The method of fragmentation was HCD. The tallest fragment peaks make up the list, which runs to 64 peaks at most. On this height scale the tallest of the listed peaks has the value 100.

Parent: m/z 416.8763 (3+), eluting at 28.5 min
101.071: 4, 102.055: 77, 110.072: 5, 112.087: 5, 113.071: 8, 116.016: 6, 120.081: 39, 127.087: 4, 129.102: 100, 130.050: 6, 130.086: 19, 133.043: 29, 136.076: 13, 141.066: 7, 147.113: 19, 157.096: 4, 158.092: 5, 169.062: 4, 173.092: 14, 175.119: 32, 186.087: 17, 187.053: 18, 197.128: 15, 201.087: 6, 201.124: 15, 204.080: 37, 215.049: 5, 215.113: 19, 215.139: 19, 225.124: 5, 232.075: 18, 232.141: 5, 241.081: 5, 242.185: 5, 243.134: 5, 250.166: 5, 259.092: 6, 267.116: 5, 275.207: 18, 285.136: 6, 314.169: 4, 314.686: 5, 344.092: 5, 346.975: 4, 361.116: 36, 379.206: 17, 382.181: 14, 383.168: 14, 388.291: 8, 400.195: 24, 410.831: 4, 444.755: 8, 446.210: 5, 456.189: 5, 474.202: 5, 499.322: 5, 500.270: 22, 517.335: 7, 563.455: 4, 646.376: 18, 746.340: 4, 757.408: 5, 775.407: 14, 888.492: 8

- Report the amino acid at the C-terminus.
  Lysine, i.e. K.

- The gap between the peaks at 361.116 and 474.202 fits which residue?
  It works out to 113.086, which fits leucine or isoleucine (L/I) (residue mass 113.084).

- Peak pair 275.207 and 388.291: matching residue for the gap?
  Difference 113.084, in line with leucine or isoleucine (L/I) (residue mass 113.084).

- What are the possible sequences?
  (+43.01)-MGELEEELKK (99%)

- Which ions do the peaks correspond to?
  y1-H2O+ 129.10; immonium E 102.06; a2+ 204.08; b3+ 361.12; y8-H2O++ 500.27; y1+ 147.11; y1-NH3+ 130.09; y2+ 275.21; y5+ 646.38; b2+ 232.08; y6-H2O++ 379.21; y7++ 444.76; y7+ 888.49; y3+ 388.29; y4+ 517.34; y4-H2O++ 250.17; b4+ 474.20; y6-H2O+ 757.41; y4-H2O+ 499.32; y5-H2O++ 314.69; b4-H2O+ 456.19

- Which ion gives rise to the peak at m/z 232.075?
  mz=232.075; ion=b2+; description=the first 2 residues (MG), charge 1+

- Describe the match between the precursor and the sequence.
  Error in ppm: +0.3 (calculated m/z 416.8762).